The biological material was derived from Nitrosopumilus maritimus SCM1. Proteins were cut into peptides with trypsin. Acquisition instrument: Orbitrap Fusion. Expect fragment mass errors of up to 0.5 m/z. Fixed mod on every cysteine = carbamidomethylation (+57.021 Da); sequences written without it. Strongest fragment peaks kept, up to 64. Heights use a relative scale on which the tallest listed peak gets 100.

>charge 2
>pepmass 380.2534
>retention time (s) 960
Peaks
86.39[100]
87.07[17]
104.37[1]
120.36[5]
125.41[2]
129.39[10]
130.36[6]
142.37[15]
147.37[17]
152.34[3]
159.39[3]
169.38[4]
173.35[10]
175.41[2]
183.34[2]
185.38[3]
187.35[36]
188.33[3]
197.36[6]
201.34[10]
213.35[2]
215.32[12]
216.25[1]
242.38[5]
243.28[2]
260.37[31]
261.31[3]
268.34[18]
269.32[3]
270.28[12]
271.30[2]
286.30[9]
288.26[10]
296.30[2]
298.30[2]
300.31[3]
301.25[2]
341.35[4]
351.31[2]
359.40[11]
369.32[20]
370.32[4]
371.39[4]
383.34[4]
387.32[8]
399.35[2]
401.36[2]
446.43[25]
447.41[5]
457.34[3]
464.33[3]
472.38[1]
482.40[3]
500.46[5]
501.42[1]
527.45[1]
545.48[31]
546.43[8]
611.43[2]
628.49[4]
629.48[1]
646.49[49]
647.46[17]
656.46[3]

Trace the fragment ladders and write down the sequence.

The precursor has m/z 380.2534 and charge 2+, which gives a neutral mass of 758.492 Da.

y series, C-terminal residue first, counted from water plus a proton (19.018):
y1 147.37: +128.35 = K/Q
y2 260.37: +113.00 = L/I
y3 359.40: +99.03 = V
y4 446.43: +87.03 = S
y5 545.48: +99.05 = V
y6 646.49: +101.01 = T
MH+ exceeds the last y ion by 113.01, corresponding to L/I

b ions in order from the N-terminus, measured from a proton (1.007):
b2 215.32: +214.31 = a gap, perhaps D + V, or L/I + T
b 401.36: +186.04 = a gap, perhaps W, or A + D, or E + G, or S + V
b 500.46: +99.10 = V
Last b ion to whole peptide (MH+, less water): 241.03 = a gap, perhaps K/Q + L/I

We match the spectrum to ITVSVIK, calculated mass 758.490 Da. The masses do not tell L from I or K from Q, so that choice is not read from the ladders.

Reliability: firm
Peaks accounted for: 147.37 -> y1, 260.37 -> y2, 359.40 -> y3, 446.43 -> y4, 545.48 -> y5, 646.49 -> y6, 215.32 -> b2, 401.36 -> b4, 500.46 -> b5, 242.38 -> y2-18, 341.35 -> y3-18, 628.49 -> y6-18, 197.36 -> b2-18, 296.30 -> b3-18, 383.34 -> b4-18, 482.40 -> b5-18, 187.35 -> a2, 286.30 -> a3, 371.39 -> prec-18^2+, 447.41 -> y4 13C, 501.42 -> b5 13C, 546.43 -> y5 13C, 647.46 -> y6 13C